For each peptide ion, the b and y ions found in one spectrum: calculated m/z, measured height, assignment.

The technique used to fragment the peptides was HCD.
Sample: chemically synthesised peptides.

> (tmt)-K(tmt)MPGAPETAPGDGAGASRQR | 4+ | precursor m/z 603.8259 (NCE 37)
175.119 27 y1
294.218 8 b1^2
359.738 15 b2^2
401.718 100 y8^2
436.775 16 b4^2
472.294 36 b5^2
490.575 6 y15^3
536.268 21 y11^2
585.341 34 b7^2
587.428 9 b1
617.348 6 y5
622.311 14 y13^2
635.865 22 b8^2
671.384 26 b9^2
686.832 5 y14^2
704.042 6 b18^3
735.358 20 y15^2
746.728 6 b19^3
802.428 10 y8
805.934 13 b12^2
847.914 8 y18^2
943.580 8 b5

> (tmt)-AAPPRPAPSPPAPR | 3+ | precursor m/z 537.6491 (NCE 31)
175.119 16 y1
269.161 12 y5^2
272.172 6 y2
301.207 8 b1
343.209 1 y3
361.203 13 y7^2
361.729 100 b5^2
372.244 32 b2
410.256 1 b6^2
440.262 3 y4
445.248 4 y9^2
445.774 9 b7^2
469.297 6 b3
586.343 2 b10^2
620.352 18 y12^2
624.346 4 y6
634.869 4 b11^2
655.870 17 y13^2
670.388 70 b12^2
718.914 8 b13^2
721.399 38 y7
792.436 4 y8
889.489 81 y9
1074.626 1 b9

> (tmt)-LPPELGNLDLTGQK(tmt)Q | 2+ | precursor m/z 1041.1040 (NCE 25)
343.254 36 b1
869.980 100 y14^2
903.546 9 y6
968.069 9 b14^2
1738.954 9 y14

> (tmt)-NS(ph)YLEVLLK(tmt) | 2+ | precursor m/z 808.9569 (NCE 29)
344.213 44 b1
376.276 100 y1
489.360 58 y2
511.211 39 b2
602.444 58 y3
701.512 49 y4
787.359 30 b4
830.555 48 y5
916.401 30 b5
943.639 30 y6
1015.470 23 b6
1106.702 58 y7
1128.554 17 b7
1241.638 13 b8
1273.701 3 y8

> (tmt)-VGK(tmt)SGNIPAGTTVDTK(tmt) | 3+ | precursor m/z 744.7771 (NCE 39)
329.239 7 b1
372.263 2 b3^2
376.276 14 y1
386.260 2 b2
415.779 2 b4^2
444.289 5 b5^2
477.323 48 y2
501.311 100 b6^2
557.853 39 b7^2
559.816 5 y9^2
592.350 21 y3
606.379 3 b8^2
641.898 8 b9^2
670.409 5 b10^2
673.380 2 y11^2
691.419 10 y4
720.932 4 b11^2
743.518 2 b3
771.456 2 b12^2
792.466 7 y5
878.504 3 b14^2
893.514 3 y6
950.536 7 y7
952.546 2 y15^2
1001.614 12 b6
1021.573 4 y8
1114.698 4 b7
1118.625 14 y9

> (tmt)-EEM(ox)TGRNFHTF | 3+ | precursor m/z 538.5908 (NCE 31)
166.086 17 y1
267.134 37 y2
359.213 4 b1
404.193 3 y3
439.717 2 y7^2
475.234 3 b6^2
488.255 12 b2
490.241 3 y8^2
532.256 24 b7^2
551.261 1 y4
605.790 100 b8^2
635.291 4 b3
665.304 3 y5
674.319 89 b9^2
724.843 2 b10^2
878.427 1 y7
979.474 1 y8
1210.572 2 b8

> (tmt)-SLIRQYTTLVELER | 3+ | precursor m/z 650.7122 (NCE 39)
175.119 100 y1
304.162 7 y2
317.202 7 b1
350.239 25 b4^2
414.269 4 b5^2
417.246 25 y3
430.286 25 b2
543.370 25 b3
546.288 14 y4
596.848 21 b8^2
645.357 32 y5
653.390 50 b9^2
702.924 32 b10^2
758.441 18 y6
767.446 61 b11^2
817.467 7 y13^2
823.988 7 b12^2
859.488 21 y7
888.509 18 b13^2
960.536 14 y8
1123.599 7 y9
1251.658 7 y10

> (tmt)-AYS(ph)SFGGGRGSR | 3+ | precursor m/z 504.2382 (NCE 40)
175.119 100 y1
238.140 6 y4^2
262.151 8 y2
266.651 9 y5^2
295.162 11 y6^2
301.207 71 b1
319.172 56 y3
323.673 30 y7^2
397.207 18 y8^2
440.723 41 y9^2
464.271 48 b2
532.295 5 y5
589.316 7 y6
646.338 19 y7

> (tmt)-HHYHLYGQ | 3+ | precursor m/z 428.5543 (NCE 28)
147.076 12 y1
204.098 10 y2
252.648 2 b2^2
334.179 4 b3^2
367.161 1 y3
367.229 8 b1
402.709 100 b4^2
459.251 47 b5^2
504.288 9 b2
540.782 10 b6^2
569.293 18 b7^2
667.351 16 b3
804.410 3 b4

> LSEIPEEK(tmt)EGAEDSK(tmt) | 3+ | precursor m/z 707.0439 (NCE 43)
201.123 33 b2
330.166 36 b3
376.276 42 y1
463.308 100 y2
578.335 27 y3
661.372 19 y8^2
706.877 7 b11^2
707.377 30 y4
725.893 13 y9^2
778.414 10 y5
790.414 12 y10^2
835.436 30 y6
838.941 53 y11^2
964.478 12 y7

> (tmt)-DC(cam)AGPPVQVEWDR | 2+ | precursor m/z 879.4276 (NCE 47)
175.119 80 y1
290.146 8 y2
345.197 71 b1
476.225 20 y3
505.228 53 b2
576.265 25 b3
633.286 100 b4
704.336 4 y5
730.339 16 b5
827.392 3 b6
832.395 2 y6
926.460 6 b7
931.463 1 y7
1028.516 3 y8
1054.519 3 b8
1125.569 3 y9
1182.590 2 y10
1413.658 2 y12

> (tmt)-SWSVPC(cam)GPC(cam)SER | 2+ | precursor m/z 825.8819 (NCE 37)
175.119 39 y1
304.162 5 y2
317.202 47 b1
391.194 6 y3
481.695 2 y8^2
503.282 29 b2
590.314 95 b3
648.277 9 y5
689.382 62 b4
705.298 14 y6
865.329 6 y7
946.465 4 b6
962.382 100 y8
1003.487 9 b7
1061.450 16 y9
1148.482 27 y10
1334.562 20 y11
1476.645 9 b11